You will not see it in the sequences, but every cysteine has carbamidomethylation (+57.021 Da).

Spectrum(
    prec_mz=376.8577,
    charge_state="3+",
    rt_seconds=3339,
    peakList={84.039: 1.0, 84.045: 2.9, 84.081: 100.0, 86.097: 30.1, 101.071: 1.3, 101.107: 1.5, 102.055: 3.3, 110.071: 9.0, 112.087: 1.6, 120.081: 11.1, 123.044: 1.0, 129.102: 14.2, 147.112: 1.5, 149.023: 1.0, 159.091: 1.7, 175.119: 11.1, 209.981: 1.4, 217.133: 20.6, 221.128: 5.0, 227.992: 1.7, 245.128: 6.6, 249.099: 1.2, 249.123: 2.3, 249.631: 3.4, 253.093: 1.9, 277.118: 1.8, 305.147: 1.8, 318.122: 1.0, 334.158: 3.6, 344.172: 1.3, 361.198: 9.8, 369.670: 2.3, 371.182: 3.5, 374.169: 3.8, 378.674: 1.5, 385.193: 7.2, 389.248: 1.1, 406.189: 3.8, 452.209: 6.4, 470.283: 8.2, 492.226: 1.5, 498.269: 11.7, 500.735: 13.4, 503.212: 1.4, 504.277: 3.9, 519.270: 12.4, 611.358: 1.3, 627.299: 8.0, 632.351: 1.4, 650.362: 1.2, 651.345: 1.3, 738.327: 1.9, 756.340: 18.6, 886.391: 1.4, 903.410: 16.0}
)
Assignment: KPFEEHWR - confident, 99%
Modified residues: none
Chemical formula: C53H73N15O13
Precursor error: +0.0 ppm
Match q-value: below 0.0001
Protein's organism: Homo sapiens
Residues whose order the peaks leave open: none
Peaks accounted for: 84.081 (Imm-K-NH3); 756.340 (y5); 903.410 (y6); 500.735 (y7++); 175.119 (y1); 120.081 (Imm-F); 361.198 (y2); 110.071 (Imm-H); 627.299 (y4); 452.209 (y6++); 374.169 (int. PFE); 334.158 (y7+++); 371.182 (precursor-NH3+++); 249.631 (y3++); 102.055 (Imm-E); 84.045 (Imm-E-H2O); 369.670 (y5-H2O++); 738.327 (y5-H2O); 305.147 (y4-H2O++); 159.091 (Imm-W); 112.087 (Imm-R-NH3); 378.674 (y5++); 101.107 (a1); 492.226 (y7-NH3++); 886.391 (y6-NH3); 503.212 (int. PFEE); 344.172 (y2-NH3)

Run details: The study's record names Homo sapiens and Mus musculus. The protein sample was treated with trypsin for digestion. The spectra were recorded on Q Exactive.